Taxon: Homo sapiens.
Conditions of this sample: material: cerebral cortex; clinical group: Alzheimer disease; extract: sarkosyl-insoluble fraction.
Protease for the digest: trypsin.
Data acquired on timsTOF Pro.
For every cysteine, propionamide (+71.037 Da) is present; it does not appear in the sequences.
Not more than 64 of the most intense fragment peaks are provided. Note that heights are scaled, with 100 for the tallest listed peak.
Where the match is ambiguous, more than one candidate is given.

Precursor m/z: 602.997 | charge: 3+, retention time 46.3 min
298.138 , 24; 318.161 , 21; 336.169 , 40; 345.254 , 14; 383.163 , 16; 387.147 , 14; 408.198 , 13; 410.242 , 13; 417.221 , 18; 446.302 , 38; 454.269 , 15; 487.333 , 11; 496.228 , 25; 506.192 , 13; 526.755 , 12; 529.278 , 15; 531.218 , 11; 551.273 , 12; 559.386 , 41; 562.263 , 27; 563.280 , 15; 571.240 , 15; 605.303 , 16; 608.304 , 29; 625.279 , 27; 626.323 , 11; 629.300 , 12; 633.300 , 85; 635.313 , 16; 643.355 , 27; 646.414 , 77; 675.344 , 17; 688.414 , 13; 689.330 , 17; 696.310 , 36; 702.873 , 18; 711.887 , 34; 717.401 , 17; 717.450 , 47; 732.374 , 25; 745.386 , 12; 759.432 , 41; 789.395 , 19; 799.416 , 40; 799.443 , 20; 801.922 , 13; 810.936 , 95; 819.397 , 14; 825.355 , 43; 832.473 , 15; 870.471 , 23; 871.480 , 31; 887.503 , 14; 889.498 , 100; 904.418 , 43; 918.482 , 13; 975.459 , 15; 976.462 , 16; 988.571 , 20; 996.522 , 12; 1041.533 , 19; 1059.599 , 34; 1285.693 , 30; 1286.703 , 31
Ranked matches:
  SVPTHPEAVGDASLTVVK	0.99
PTMs: none
Matched intensity: 52%
Bonds covered: 12 of 17
Source protein: Versican core protein (VCAN, P13611)
Organism: Homo sapiens
Precursor neutral mass: 1805.969 Da
Explained peaks:
mz,ion
298.138,int PEA
336.169,int PTH
345.254,y3
446.302,y4
559.386,y5
562.263,int PTHPE
633.300,int PTHPEA
643.355,y13(2+)
646.414,y6
702.873,y14-18(2+)
711.887,y14(2+)
717.450,y7
801.922,y16-18(2+)
810.936,y16(2+)
819.397,b8
832.473,y8
871.480,y9-18
889.498,y9
918.482,b9
988.571,y10
1059.599,y11
1285.693,y13
1286.703,y13 iso1